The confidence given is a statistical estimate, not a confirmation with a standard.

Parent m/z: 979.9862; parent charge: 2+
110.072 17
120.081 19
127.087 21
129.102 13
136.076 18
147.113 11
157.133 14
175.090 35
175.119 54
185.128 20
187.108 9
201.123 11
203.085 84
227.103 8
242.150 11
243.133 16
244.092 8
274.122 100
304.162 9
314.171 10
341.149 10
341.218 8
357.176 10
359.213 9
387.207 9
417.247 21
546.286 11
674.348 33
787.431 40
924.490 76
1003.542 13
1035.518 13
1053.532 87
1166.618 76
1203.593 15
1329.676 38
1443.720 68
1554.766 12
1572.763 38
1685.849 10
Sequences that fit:
- AMALENYIEHLQELER: 99%
Modified residues: none; Chemical formula: C85H135N23O28S; Error: +0.6 ppm; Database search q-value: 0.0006; Measured neutral mass: 1957.958 Da
Peak labels: 110.072 -> imm. H | 136.076 -> imm. Y | 157.133 -> internal AL-CO | 175.090 -> a2 | 175.119 -> y1 | 185.128 -> internal AL | 203.085 -> b2 | 242.150 -> internal LQ | 243.133 -> internal LE | 244.092 -> internal EN | 274.122 -> b3 | 304.162 -> y2 | 314.171 -> internal ALE | 357.176 -> internal LEN | 359.213 -> a4 | 387.207 -> b4 | 417.247 -> y3 | 546.286 -> y4 | 674.348 -> y5 | 787.431 -> y6 | 924.490 -> y7 | 1035.518 -> y8-H2O | 1053.532 -> y8 | 1166.618 -> y9 | 1329.676 -> y10 | 1443.720 -> y11 | 1554.766 -> y12-H2O | 1572.763 -> y12 | 1685.849 -> y13

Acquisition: The study covers Spodoptera frugiperda and Trichoplusia ni. Experimental condition: strain: Sf21; material: cells; extract: tryptic peptides, high pH reversed-phase prefractionated; method: MaxQuant Andromeda peak list, HCD FTMS. Digested with trypsin. Note that fragments of known charge are reported as if singly charged.